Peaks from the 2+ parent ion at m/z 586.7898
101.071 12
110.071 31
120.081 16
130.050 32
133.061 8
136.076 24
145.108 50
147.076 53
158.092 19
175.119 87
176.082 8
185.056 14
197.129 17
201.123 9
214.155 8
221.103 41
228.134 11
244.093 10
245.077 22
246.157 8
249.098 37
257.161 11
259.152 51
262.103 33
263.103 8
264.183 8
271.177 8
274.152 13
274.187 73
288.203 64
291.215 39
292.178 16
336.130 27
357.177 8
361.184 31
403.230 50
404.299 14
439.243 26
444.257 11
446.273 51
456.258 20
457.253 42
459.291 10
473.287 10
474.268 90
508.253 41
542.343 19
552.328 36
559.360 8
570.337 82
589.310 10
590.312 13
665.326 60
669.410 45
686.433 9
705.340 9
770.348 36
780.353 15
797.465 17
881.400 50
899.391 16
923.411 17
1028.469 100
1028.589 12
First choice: [+144.1021]-FTDFDEVR (prob. 99%)
Chemical formula: C50[13C]3H77N12[15N]O17
Calculated monoisotopic mass: 1171.5631 Da
Mass error: +1.6 ppm
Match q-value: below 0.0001
Observed mass: 1171.565 Da
Stretches of unproven order: F4-D5
Interpreted peaks:
101.071 12 unassigned
110.071 31 unassigned
120.081 16 Imm-F
130.050 32 unassigned
133.061 8 unassigned
136.076 24 unassigned
145.108 50 tag ion
147.076 53 unassigned
158.092 19 y1-NH3
175.119 87 y1
176.082 8 unassigned
185.056 14 unassigned
197.129 17 unassigned
201.123 9 unassigned
214.155 8 unassigned
221.103 41 unassigned
228.134 11 unassigned
244.093 10 unassigned
245.077 22 unassigned
246.157 8 unassigned
249.098 37 unassigned
257.161 11 y2-NH3
259.152 51 unassigned
262.103 33 unassigned
263.103 8 unassigned
264.183 8 a1
271.177 8 unassigned
274.152 13 unassigned
274.187 73 y2
288.203 64 unassigned
291.215 39 unassigned
292.178 16 b1
336.130 27 unassigned
357.177 8 unassigned
361.184 31 unassigned
403.230 50 y3
404.299 14 unassigned
439.243 26 unassigned
444.257 11 unassigned
446.273 51 unassigned
456.258 20 unassigned
457.253 42 unassigned
459.291 10 unassigned
473.287 10 unassigned
474.268 90 unassigned
508.253 41 b3
542.343 19 unassigned
552.328 36 unassigned
559.360 8 unassigned
570.337 82 unassigned
589.310 10 unassigned
590.312 13 unassigned
665.326 60 y5
669.410 45 unassigned
686.433 9 unassigned
705.340 9 unassigned
770.348 36 b5
780.353 15 y6
797.465 17 unassigned
881.400 50 y7
899.391 16 b6
923.411 17 unassigned
1028.469 100 unassigned
1028.589 12 unassigned

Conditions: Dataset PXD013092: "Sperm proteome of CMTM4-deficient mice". The biological source of the sample is Mus musculus. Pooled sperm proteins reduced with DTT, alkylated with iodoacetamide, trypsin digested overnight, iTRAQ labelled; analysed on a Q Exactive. Experimental condition: material: sperm; itraq mix: Cmtm4 knockout and wild type. The protease used was trypsin. The instrument used was Q Exactive.